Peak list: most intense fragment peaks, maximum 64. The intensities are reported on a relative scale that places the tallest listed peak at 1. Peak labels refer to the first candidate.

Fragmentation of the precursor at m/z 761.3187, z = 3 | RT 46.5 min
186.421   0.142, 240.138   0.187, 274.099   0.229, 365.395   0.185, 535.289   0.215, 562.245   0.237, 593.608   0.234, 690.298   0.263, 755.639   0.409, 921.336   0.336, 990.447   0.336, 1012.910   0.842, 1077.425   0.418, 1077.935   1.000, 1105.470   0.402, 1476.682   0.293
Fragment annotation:
690.298	y11++
1012.910	y16++
1077.425	y17++ +E
990.447	y8-NH3+
240.138	b2-H2O+
755.639	precursor-NH3+++
1077.935	y17++ 13C
Top candidate: KEEEEEEEENRMSEEAER - low

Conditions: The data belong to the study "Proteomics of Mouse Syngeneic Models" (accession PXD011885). Derived from Mus musculus. Sample details: strain: CT26; tumor type: colorectal cancer; extract: membrane-enriched fraction. Enzymatic digestion was performed using trypsin. Instrument: Q Exactive, HCD.